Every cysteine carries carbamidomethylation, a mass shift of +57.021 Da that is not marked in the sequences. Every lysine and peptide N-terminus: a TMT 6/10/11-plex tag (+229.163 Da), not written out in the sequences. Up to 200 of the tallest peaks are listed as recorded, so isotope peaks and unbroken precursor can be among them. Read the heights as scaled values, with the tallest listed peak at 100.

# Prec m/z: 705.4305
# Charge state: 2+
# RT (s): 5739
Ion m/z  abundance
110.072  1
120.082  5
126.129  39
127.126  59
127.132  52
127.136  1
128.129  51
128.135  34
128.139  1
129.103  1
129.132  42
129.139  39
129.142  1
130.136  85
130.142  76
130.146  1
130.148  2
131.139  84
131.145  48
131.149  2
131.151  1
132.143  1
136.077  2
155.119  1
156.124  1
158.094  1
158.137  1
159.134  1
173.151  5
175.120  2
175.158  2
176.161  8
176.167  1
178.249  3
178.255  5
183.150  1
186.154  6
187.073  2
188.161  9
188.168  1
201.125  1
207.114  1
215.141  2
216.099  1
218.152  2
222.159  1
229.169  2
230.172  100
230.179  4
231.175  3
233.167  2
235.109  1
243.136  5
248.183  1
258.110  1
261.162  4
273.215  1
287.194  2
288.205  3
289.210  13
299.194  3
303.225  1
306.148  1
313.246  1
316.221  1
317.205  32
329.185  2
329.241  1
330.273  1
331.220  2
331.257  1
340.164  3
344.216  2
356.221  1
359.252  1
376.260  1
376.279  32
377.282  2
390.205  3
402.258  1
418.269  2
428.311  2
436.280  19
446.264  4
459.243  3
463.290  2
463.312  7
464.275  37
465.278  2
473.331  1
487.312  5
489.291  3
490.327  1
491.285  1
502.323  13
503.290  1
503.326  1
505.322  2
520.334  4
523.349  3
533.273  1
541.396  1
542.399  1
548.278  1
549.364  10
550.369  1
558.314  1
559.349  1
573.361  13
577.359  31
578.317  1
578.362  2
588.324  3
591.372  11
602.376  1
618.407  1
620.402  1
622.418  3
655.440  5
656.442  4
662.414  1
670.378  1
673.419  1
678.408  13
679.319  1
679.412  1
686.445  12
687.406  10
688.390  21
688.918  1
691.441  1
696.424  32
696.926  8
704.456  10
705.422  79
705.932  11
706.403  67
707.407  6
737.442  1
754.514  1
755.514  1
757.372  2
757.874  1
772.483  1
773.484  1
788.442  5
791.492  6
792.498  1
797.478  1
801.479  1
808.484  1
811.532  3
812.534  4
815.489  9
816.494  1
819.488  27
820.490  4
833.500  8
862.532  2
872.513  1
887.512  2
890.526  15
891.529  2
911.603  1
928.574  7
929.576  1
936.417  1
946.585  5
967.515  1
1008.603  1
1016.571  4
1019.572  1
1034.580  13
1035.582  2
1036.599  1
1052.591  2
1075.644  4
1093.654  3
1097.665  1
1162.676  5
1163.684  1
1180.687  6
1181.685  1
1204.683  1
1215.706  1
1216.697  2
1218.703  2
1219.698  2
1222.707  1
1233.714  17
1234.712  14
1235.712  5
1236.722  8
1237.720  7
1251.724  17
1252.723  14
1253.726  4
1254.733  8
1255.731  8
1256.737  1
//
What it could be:
1. TASLADVFK (prob. 90%)
Modified residues: only the fixed ones; Molecular formula: C59[13C]8H110N12[15N]2O18; Share of listed intensity explained: 50%; Bonds covered: 8 of 8; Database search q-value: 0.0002; Protein: MAE-28990/MAE-18760-like HEPN domain-containing protein (Dhaf_0644, B8FVS3); Residues: 83-91; Organism: Desulfitobacterium hafniense; Residues whose order the peaks leave open: none
Ion assignments:
120.082 immonium F
126.129 tag reporter
127.126 tag reporter
127.132 tag reporter
127.136 tag reporter
128.129 tag reporter
128.135 tag reporter
128.139 tag reporter
129.132 tag reporter
129.139 tag reporter
129.142 tag reporter
130.136 tag reporter
130.142 tag reporter
130.146 tag reporter
130.148 tag reporter
131.139 tag reporter
131.145 tag reporter
131.149 tag reporter
131.151 tag reporter
230.172 tag ion
231.175 tag ion iso1
303.225 a1
331.220 b1
359.252 y1-NH3
376.279 y1
377.282 y1 iso1
402.258 b2
489.291 b3
523.349 y2
602.376 b4
622.418 y3
673.419 b5
696.424 parent-H2O^2
696.926 parent-H2O^2 iso1
737.442 y4
788.442 b6
808.484 y5
887.512 b7
1008.603 y7
1016.571 b8-H2O
1034.580 b8
1035.582 b8 iso1

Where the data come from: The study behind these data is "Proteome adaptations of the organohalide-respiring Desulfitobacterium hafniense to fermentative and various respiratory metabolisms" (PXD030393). This one is from Desulfitobacterium hafniense DCB-2. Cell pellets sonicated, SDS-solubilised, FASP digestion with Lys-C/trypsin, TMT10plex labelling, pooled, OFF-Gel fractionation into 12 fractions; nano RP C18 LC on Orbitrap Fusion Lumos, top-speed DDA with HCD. Sample conditions: strain: DCB-2; material: cells; extract: OFF-Gel peptide fraction; fraction: 07. Proteins were subjected to digestion with trypsin. The instrument was Orbitrap Fusion Lumos, and the fragmentation method was HCD.